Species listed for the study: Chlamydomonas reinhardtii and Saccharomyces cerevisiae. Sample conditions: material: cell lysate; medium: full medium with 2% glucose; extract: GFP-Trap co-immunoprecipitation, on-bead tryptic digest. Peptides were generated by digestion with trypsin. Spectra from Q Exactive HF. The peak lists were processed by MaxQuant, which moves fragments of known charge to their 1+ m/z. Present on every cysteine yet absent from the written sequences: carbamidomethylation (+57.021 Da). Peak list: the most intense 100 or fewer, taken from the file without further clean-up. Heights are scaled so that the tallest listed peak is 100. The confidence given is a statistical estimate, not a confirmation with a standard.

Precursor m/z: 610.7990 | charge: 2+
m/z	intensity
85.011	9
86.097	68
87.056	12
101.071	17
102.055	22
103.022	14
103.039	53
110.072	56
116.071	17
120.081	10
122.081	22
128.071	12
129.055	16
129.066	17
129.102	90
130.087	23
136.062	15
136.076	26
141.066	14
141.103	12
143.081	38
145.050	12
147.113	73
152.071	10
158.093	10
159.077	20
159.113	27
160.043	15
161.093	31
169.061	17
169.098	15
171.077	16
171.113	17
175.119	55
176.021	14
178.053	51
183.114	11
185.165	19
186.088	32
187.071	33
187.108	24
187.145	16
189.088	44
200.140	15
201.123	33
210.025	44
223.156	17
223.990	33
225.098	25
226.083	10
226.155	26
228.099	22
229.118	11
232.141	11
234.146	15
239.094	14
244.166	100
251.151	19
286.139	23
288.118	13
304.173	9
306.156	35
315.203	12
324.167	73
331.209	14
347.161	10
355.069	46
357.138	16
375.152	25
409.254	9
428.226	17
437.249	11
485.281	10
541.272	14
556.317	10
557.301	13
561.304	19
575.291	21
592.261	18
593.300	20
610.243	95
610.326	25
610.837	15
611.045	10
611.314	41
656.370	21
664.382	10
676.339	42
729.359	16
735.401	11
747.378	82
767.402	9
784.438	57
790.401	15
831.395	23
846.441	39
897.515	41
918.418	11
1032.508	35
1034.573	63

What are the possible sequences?
STGEVATFGHSK [near certain]

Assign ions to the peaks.
147.113 y1+
234.146 y2+
428.226 y4+
575.291 y5+
676.339 y6+
747.378 y7+
846.441 y8+
1032.508 y10+
189.088 b2+
375.152 b4+
129.102 y1-H2O+
130.087 y1-NH3+
729.359 y7-H2O+
171.077 b2-H2O+
228.099 b3-H2O+
357.138 b4-H2O+
161.093 a2+
286.139 internal GEV
288.118 internal TGE
102.055 E immonium
110.072 H immonium
120.081 F immonium

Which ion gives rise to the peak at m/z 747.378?
Ion: y7+. m/z: 747.378. Corresponds to the last 7 residues (ATFGHSK), charge 1+.

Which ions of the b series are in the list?
b2 and b4.

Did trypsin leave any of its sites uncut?
Zero.

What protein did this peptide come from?
Multifunctional protein URA2 (URA2, P07259, Saccharomyces cerevisiae), residues 1332 to 1343.